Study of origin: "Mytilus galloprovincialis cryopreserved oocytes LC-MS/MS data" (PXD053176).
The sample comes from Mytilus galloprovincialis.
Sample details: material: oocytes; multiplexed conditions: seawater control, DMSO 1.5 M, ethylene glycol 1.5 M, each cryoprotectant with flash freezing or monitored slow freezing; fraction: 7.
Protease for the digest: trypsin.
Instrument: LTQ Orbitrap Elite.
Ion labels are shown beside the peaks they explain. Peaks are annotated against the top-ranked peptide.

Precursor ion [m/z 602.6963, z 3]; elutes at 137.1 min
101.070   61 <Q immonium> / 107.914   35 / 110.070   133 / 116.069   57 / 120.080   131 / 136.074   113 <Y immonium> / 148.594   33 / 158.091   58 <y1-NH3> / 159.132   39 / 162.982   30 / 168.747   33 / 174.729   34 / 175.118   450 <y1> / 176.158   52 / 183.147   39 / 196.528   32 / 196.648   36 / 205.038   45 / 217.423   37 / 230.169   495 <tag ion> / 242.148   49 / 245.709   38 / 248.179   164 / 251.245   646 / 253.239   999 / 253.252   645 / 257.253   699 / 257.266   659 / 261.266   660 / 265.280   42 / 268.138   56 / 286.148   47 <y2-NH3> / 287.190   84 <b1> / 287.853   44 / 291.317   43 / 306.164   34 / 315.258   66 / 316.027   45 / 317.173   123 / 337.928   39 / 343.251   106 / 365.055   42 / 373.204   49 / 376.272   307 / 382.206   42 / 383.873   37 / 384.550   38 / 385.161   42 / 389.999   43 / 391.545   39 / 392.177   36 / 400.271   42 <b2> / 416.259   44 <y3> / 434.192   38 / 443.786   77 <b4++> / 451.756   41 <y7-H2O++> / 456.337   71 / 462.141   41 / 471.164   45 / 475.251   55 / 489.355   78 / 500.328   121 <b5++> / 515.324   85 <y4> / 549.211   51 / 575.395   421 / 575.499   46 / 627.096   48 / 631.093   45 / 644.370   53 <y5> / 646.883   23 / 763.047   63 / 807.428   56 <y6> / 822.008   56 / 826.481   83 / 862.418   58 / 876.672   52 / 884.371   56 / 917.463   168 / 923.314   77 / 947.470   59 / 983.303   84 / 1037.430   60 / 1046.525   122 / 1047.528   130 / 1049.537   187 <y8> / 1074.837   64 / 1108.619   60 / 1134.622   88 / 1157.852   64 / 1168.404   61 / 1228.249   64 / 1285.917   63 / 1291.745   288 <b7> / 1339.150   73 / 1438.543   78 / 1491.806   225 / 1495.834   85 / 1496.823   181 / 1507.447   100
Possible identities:
  [+229.1629]-GLK[+229.1629]EIYEVLQR (0.90)
Modifications: a TMT 6/10/11-plex tag on the N-terminus and a TMT 6/10/11-plex tag on K3
Calculated mass: 1805.0817 Da
Bond coverage: 9 of 10
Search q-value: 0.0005
Source protein: EH domain-containing protein 1 (MGAL_10B084534, A0A8B6D865)
Position in protein: 410-420
Taxon: Mytilus galloprovincialis
Precursor neutral mass: 1805.067 Da
Order not shown by the fragments: L9-Q10